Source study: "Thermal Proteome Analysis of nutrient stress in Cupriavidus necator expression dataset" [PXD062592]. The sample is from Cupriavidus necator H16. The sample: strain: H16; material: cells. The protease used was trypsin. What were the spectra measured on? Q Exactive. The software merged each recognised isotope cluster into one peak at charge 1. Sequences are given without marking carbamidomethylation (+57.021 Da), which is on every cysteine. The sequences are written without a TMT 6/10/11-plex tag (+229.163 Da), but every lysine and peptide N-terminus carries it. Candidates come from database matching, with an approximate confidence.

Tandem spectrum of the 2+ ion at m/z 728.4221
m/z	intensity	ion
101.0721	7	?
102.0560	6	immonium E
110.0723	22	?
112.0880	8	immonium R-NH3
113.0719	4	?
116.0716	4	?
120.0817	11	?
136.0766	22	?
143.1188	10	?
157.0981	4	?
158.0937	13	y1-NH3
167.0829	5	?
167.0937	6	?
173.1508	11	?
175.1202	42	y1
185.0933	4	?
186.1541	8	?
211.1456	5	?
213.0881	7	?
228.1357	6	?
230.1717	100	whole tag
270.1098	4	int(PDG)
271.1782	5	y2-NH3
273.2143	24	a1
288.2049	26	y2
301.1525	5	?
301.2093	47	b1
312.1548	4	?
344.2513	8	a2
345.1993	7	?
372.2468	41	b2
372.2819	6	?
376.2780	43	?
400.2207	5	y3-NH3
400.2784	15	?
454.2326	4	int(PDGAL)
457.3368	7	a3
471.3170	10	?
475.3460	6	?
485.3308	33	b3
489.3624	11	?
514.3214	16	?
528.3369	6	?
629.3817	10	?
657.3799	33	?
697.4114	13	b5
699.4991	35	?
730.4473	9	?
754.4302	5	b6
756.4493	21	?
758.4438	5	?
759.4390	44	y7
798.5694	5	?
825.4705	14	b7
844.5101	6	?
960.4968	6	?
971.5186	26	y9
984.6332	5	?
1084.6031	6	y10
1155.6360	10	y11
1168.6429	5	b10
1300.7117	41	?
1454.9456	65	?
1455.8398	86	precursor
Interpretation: AALPDGALTELR
Certainty: 0.99
Next best: nothing close
Calculated mass: 1454.8296 Da | Error: +0.0 ppm | Explained intensity: 54% | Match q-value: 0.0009 | Protein's organism: Cupriavidus necator | Precursor neutral mass: 1454.830 Da | Stretches of unproven order: P4-D5, L8-E10